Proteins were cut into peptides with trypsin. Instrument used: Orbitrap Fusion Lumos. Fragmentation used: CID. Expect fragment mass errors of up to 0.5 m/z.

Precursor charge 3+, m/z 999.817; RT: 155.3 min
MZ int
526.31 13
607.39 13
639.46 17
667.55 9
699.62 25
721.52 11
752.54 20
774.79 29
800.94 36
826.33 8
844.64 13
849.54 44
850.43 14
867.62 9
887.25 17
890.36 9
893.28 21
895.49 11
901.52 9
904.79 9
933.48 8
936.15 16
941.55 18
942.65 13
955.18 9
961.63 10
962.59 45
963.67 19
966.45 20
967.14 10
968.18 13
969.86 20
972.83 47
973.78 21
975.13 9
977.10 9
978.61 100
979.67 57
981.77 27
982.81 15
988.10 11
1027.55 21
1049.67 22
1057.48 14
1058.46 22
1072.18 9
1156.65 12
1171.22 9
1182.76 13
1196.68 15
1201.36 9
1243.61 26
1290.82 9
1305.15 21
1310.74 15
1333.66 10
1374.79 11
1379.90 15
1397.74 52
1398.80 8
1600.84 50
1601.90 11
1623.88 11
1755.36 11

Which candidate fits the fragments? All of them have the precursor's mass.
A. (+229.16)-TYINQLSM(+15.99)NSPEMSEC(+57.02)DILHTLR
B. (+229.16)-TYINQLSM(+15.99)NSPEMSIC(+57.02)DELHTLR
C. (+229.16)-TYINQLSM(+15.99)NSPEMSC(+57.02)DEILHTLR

A fits best. The matched b and y ions number 24 for A, 22 for B and 22 for C.

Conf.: 0.99
Fragment annotation: y4 at 526.31, b3 at 607.39, y5 at 639.46, b4 at 721.52, y6 at 752.54, y13²⁺ at 800.94, y14²⁺ at 844.64, b5 at 849.54, b5 13C at 850.43, y7 at 867.62, y15²⁺ at 901.52, b6 at 962.59, b6 13C at 963.67, y16²⁺ at 975.13, b15-H2O²⁺ at 977.10, y8 at 1027.55, b7 at 1049.67, y9 at 1156.65, b18-H2O²⁺ at 1171.22, b8 at 1196.68, y10 at 1243.61, b20²⁺ at 1305.15, b9 at 1310.74, y11 at 1374.79, b10 at 1397.74, b10 13C at 1398.80, y13 at 1600.84, y13 13C at 1601.90, b12 at 1623.88